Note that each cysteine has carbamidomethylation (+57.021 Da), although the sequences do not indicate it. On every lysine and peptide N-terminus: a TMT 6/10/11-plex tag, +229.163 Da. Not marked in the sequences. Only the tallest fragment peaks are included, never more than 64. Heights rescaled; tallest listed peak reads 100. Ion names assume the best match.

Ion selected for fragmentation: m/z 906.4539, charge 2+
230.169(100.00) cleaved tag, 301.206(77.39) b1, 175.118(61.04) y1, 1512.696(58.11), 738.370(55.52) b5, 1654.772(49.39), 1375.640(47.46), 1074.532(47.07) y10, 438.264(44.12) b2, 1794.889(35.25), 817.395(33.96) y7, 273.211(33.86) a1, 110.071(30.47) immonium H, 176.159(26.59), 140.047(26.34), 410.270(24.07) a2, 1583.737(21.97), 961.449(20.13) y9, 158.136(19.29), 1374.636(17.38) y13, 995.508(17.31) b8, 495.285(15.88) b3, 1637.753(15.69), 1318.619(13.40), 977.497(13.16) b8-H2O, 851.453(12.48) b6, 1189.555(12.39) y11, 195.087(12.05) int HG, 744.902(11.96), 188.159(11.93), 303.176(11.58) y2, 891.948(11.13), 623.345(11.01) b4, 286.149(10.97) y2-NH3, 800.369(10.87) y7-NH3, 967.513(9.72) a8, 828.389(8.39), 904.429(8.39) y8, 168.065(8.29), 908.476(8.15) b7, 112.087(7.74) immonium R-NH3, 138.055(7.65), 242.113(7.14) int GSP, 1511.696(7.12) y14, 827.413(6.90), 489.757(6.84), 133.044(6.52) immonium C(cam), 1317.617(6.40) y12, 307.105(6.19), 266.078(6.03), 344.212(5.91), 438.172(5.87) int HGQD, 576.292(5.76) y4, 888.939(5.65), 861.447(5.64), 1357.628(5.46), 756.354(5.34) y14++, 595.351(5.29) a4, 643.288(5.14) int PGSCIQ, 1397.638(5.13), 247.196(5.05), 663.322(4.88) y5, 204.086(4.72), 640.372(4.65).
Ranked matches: {"AHGQDLGSPGSCIQR": "99%"}
Modified residues: only the fixed ones | Monoisotopic mass: 1810.8947 Da | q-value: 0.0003 | Observed mass: 1810.893 Da | Residues whose order the peaks leave open: P9-G10, C12-I13

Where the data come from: Species sampled: Nematostella vectensis. The sample: material: decellularized mesoglea (extracellular matrix). For digestion, trypsin was used. MS used: Q Exactive.